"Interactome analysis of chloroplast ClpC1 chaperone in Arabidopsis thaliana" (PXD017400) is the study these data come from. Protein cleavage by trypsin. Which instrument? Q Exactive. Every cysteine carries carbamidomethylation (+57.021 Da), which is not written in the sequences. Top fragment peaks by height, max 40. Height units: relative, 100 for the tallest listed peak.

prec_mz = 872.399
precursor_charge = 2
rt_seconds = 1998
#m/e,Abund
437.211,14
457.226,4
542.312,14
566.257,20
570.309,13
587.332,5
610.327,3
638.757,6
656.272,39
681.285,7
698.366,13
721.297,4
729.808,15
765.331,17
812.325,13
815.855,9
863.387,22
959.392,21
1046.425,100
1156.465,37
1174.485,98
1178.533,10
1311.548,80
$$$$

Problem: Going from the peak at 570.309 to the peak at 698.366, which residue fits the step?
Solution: Difference 128.057, in line with glutamine (Q) (residue mass 128.059).

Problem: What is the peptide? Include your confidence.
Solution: LTAFHQSFMDEFRD
Match confidence: 99%

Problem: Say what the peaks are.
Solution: y3 at 437.21 | a5 at 542.31 | y4 at 566.26 | b5 at 570.31 | y10++ at 656.27 | y5 at 681.29 | b6 at 698.37 | y11-NH3++ at 721.30 | y11++ at 729.81 | y12++ at 765.33 | y6 at 812.33 | y13++ at 815.86 | parent-H2O++ at 863.39 | y7 at 959.39 | y8 at 1046.43 | y9-H2O at 1156.47 | y9 at 1174.49 | b10 at 1178.53 | y10 at 1311.55

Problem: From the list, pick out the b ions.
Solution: b5, b6 and b10.

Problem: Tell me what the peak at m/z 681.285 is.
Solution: The signal at m/z 681.285 corresponds to y5, namely the last 5 residues (DEFRD), charge 1+.

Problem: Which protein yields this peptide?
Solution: Alanine aminotransferase 1, mitochondrial (ALAAT1, F4I7I0), residues 530 to 543; number of other genes with the same peptide: 3.